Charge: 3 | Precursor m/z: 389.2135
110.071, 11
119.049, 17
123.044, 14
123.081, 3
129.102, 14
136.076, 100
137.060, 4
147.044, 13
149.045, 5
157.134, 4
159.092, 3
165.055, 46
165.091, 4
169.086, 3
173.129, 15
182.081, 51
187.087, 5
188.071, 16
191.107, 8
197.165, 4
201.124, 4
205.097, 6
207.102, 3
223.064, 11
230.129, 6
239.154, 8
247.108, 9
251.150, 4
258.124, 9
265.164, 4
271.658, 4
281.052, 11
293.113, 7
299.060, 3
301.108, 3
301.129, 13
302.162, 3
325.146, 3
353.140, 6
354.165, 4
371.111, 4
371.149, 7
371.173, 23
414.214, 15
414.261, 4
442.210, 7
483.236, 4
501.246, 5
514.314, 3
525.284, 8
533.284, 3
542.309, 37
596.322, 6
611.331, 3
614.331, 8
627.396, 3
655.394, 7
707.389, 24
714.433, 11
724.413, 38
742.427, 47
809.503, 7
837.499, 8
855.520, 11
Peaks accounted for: y1 +Y 182.081, b4 542.309, b4++ 271.658, b5 +I 655.394, b6 +S 742.427, y2-H2O 293.113, b4-NH3 525.284, b6-H2O 724.413, b7-H2O 837.499, a4 514.314, a5 627.396, a6 714.433, int IS-CO 173.129, int IS 201.124, int HI 251.150, int YH 301.129, int IYH 414.214, int YHIS 501.246, imm. H 110.071, imm. Y 136.076
Suggested sequence: KIYHISLEY
Match confidence: very high
Close rivals: none
Mods: none | Chemical formula: C56H84N12O15 | Monoisotopic mass: 1164.6179 Da | Error: +0.7 ppm | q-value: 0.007 | From protein: mRNA (2'-O-methyladenosine-N(6)-)-methyltransferase (PCIF1, Q9H4Z3) | Residues: 363-371 | Neutral mass: 1164.619 Da | Residues whose order the peaks leave open: K1-H4, L7-E8

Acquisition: Source species: Homo sapiens. Sample details: material: primary tumor tissue (colon); clinical group: colorectal adenocarcinoma; extract: HLA class I peptides (W6/32 immunoprecipitation). The analysis was done without digesting the sample with a protease. The measurements were made on Orbitrap Ascend.